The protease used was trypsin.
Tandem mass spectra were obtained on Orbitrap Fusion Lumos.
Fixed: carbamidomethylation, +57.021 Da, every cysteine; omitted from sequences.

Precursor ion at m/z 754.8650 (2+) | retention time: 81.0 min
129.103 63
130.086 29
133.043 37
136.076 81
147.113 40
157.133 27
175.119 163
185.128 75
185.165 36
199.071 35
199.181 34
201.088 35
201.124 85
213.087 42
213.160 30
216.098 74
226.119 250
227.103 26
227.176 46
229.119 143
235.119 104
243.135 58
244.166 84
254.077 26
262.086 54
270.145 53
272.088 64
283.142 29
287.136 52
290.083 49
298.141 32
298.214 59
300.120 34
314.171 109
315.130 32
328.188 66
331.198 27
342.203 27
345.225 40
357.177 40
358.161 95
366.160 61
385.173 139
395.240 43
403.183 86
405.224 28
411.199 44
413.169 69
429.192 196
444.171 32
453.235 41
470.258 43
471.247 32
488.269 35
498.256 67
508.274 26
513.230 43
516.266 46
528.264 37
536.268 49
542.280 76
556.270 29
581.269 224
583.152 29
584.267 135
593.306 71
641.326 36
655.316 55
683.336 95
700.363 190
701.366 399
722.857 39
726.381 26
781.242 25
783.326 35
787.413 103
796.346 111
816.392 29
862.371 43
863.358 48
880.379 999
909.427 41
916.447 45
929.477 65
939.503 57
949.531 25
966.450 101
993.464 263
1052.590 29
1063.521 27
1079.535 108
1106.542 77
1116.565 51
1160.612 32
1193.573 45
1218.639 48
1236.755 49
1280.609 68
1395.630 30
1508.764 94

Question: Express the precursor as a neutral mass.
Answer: Subtract 1.00728 from the m/z and multiply the result by 2: 1507.715 Da.

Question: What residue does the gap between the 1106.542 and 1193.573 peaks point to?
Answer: Gap: 87.031 | Match: serine (S) | Residue mass: 87.032

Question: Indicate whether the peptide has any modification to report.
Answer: The answer is no.

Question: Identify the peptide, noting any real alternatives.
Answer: IDSSLLPSDFSGDR (confident, 99%)

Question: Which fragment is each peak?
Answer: 175.119: y1+, 581.269: y5+, 783.326: y7+, 880.379: y8+, 993.464: y9+, 1106.542: y10+, 1193.573: y11+, 1280.609: y12+, 1395.630: y13+, 229.119: b2+, 403.183: b4+, 516.266: b5+, 862.371: y8-H2O+, 863.358: y8-NH3+, 298.141: b3-H2O+, 385.173: b4-H2O+, 498.256: b5-H2O+, 201.124: a2+, 488.269: a5+, 300.120: internal PSD

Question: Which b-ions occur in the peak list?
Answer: b2, b4 and b5.